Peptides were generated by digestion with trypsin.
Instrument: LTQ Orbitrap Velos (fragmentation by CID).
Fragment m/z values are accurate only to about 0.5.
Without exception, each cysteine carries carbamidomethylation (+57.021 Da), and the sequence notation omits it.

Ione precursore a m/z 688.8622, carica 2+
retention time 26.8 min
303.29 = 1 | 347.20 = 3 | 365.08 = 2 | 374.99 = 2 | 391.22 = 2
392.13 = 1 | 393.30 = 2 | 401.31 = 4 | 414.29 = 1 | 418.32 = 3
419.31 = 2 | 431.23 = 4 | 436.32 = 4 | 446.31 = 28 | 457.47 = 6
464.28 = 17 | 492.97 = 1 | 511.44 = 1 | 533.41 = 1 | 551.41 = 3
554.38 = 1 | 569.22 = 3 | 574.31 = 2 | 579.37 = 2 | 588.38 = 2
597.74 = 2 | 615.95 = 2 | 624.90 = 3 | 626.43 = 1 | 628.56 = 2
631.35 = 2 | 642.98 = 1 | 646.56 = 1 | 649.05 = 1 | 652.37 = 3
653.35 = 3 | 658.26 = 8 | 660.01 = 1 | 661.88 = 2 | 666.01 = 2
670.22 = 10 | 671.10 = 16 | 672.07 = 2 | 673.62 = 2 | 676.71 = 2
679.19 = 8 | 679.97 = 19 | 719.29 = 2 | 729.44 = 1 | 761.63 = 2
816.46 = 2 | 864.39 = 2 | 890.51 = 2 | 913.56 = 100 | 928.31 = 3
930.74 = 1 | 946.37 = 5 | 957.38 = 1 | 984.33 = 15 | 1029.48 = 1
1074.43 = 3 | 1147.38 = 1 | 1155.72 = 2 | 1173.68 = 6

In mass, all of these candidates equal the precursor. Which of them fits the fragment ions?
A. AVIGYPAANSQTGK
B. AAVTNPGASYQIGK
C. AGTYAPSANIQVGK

Chosen: C (AGTYAPSANIQVGK).

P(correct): 0.99
Matched peaks: 913.56 (y9) | 446.31 (b5-H2O) | 679.97 (precursor-H2O++) | 464.28 (b5) | 984.33 (y10) | 658.26 (y6) | 1173.68 (b12) | 457.47 (y9++) | 946.37 (b10) | 431.23 (y4) | 436.32 (a5) | 1074.43 (b11) | 928.31 (b10-H2O) | 624.90 (y12++) | 374.99 (b4-H2O) | 1155.72 (b12-H2O) | 574.31 (y11++)